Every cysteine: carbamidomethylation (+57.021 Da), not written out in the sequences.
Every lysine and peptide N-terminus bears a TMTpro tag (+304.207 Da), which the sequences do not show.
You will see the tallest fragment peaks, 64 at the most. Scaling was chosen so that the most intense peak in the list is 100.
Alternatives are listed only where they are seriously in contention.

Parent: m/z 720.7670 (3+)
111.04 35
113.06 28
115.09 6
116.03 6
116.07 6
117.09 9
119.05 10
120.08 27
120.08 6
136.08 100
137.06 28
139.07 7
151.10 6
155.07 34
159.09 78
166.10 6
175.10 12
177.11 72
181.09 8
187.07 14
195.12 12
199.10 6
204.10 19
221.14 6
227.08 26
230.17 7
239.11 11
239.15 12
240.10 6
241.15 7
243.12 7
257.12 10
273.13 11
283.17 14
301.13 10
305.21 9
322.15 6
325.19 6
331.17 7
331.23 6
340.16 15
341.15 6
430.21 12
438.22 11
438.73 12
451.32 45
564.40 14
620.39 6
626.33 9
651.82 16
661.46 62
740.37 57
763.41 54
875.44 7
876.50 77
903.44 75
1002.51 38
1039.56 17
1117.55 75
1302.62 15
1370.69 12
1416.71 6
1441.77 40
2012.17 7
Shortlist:
- SLEEIYLFSLPIK (50%)
- SLEEIYLFSLPLK (50%)
Neutral mass: 2159.279 Da
Fragment annotation, assuming the first: 451.32 y1, 564.40 y2, 661.46 y3, 331.23 y3^2, 763.41 b4, 876.50 b5, 1039.56 b6, 120.08 F immonium, 136.08 Y immonium, 305.21 tag ion

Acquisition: The sample was sourced from Rattus norvegicus. The proteins had been digested by trypsin. Acquisition instrument: Orbitrap Exploris 480. Fragment m/z values are singly charged equivalents where a charge could be assigned, and as recorded otherwise.